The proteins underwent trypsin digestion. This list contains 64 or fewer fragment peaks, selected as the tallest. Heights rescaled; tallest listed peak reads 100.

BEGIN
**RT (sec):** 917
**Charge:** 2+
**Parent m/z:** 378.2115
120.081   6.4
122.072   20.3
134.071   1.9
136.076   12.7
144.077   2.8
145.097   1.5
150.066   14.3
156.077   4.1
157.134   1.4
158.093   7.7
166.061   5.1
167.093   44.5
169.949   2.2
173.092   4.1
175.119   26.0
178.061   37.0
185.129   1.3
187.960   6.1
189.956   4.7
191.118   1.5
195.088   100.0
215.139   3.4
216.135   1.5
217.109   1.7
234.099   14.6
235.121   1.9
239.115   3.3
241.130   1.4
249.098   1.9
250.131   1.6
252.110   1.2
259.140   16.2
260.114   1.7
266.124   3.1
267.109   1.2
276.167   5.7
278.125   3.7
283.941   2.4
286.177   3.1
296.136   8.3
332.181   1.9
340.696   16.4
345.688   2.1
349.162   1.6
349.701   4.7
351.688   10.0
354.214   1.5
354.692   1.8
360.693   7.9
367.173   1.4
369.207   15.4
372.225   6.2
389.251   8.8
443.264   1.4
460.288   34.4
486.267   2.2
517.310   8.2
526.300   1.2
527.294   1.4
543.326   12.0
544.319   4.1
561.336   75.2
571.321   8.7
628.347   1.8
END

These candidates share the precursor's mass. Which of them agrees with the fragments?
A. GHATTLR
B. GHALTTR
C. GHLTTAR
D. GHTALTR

Answer: D, GHTALTR. The matched b and y ions number 7 for A, 6 for B, 4 for C and 9 for D.

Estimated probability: 99%
Assignments:
175.119 y1
276.167 y2
389.251 y3
460.288 y4
561.336 y5
349.701 y6^2+
195.088 b2
296.136 b3
367.173 b4
158.093 y1-NH3
259.140 y2-NH3
372.225 y3-NH3
443.264 y4-NH3
543.326 y5-H2O
340.696 y6-H2O^2+
278.125 b3-H2O
349.162 b4-H2O
167.093 a2
369.207 parent-H2O^2+
145.097 internal TA-CO
157.134 internal AL-CO
173.092 internal TA
185.129 internal AL
215.139 internal LT
239.115 internal HT
286.177 internal TAL